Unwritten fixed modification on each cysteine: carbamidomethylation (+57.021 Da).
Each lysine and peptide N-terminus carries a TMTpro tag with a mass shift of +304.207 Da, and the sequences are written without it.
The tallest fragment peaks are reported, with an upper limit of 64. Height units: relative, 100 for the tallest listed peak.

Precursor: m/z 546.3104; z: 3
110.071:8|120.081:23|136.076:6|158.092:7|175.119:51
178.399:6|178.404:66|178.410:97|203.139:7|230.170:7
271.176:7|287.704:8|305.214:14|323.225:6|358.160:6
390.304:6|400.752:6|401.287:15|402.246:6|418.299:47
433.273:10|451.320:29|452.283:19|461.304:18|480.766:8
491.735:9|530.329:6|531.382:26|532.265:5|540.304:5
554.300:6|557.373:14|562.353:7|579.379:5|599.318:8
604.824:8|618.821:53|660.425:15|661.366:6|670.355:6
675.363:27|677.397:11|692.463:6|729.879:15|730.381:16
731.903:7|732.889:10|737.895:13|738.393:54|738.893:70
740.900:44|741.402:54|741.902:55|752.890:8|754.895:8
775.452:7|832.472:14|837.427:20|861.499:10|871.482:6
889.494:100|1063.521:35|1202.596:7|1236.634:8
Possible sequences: {"IRPECFELLR": "secure, 99%"}
Monoisotopic mass: 1635.9091 Da; Error: +0.1 ppm; Bond coverage: 8 of 9; Source protein: Ribosomal protein S6 kinase beta-1 (RPS6KB1, P23443); Species: Homo sapiens; Observed mass: 1635.909 Da; Stretches of unproven order: P3-E4
What each peak is:
618.82: b7++
175.12: y1
418.30: b1
1063.52: y8
675.36: b8++
120.08: immonium F
837.43: y6
401.29: y3
557.37: b2-NH3
305.21: intact tag
677.40: y5
287.70: b2++
1236.63: b7
480.77: b5++
731.90: b9++
271.18: y2-NH3
158.09: y1-NH3
1202.60: y9-NH3
390.30: a1
554.30: b6++
400.75: b4++
530.33: y4
540.30: precursor-H2O+++
532.27: y8++

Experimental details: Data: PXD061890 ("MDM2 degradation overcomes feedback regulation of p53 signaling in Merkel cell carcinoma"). Taxonomy: Homo sapiens. The protease used was trypsin. MS instrument: Orbitrap Fusion Lumos | fragmentation: HCD.